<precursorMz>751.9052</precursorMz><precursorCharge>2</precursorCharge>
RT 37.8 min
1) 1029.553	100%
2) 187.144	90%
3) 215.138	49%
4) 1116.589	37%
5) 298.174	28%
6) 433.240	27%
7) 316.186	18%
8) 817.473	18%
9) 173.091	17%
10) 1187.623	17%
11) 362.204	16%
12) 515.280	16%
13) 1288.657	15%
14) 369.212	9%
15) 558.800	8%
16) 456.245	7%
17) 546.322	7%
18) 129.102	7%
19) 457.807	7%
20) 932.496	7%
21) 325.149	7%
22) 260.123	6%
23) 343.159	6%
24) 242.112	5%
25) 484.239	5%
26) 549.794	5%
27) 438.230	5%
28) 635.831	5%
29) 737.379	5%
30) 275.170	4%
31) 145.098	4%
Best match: TLTASPDGTLIASAGK (prob. 99%)
Chemical formula: C64H111N17O24; Matched intensity: 92%; Backbone bonds with an ion: 10 of 15; Protein match: Small ribosomal subunit protein RACK1 (ASC1, P38011); Protein positions: 201-216; Specificity: one end was not made by the enzyme; Stretches of unproven order: T1-L2, G8-L10, A14-K16
What each peak is: y3 (275.170) | y4 (362.204) | y5 (433.240) | y6 (546.322) | y9 (817.473) | y10 (932.496) | y11 (1029.553) | y11(2+) (515.280) | y12 (1116.589) | y12(2+) (558.800) | y13 (1187.623) | b2 (215.138) | b3 (316.186) | y1-H2O (129.102) | y12-H2O(2+) (549.794) | y14-H2O(2+) (635.831) | b3-H2O (298.174) | b4-H2O (369.212) | b5-H2O (456.245) | a2 (187.144) | int(TA-CO) (145.098) | int(TA) (173.091) | int(TAS-H2O) (242.112) | int(TAS) (260.123) | int(PDGTL) (484.239)

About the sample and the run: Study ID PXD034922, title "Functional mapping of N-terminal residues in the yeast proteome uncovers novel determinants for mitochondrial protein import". Derived from Saccharomyces cerevisiae. Conditions of this sample: strain: BY4741; material: cells; genotype: ARD1-protein A tagged; treatment: bait Ard1p (NatA); extract: IgG affinity purification of translating ribosomes (sel-TRAP). The peptides result from digestion with trypsin. Fragmentation: HCD; instrument: Q Exactive.